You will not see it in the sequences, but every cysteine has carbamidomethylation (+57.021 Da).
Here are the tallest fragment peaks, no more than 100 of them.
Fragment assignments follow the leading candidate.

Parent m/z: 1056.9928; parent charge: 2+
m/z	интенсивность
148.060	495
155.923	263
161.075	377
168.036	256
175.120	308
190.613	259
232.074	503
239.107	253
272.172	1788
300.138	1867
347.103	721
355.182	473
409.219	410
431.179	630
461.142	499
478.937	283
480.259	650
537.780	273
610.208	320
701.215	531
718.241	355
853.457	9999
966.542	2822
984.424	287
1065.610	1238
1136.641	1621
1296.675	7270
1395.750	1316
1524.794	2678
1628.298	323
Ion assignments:
  175.120 y1+
  409.219 y3+
  480.259 y4+
  853.457 y7+
  966.542 y8+
  1065.610 y9+
  1136.641 y10+
  1296.675 y11+
  1395.750 y12+
  1524.794 y13+
  232.074 b2+
  347.103 b3+
  461.142 b4+
  718.241 b7+
  701.215 b7-NH3+
Sequences that fit:
  CADNGAEVCAVIPYLAYAR (prob. 0.99)
PTMs: only the fixed ones
Formula: C91H141N25O29S2
Mass error: -2.7 ppm
Intensity explained: 79%
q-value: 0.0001
Measured neutral mass: 2111.971 Da

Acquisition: The sample material stems from Nitrososphaera viennensis EN76. Experimental condition: strain: EN76; material: cells; treatment: copper limitation (TETA chelator); time: 13 days; extract: TRIzol protein extract. Cleaved with trypsin. MS instrument: Q Exactive Plus. Fragment peaks have been charge-reduced to 1+ wherever their charge could be determined.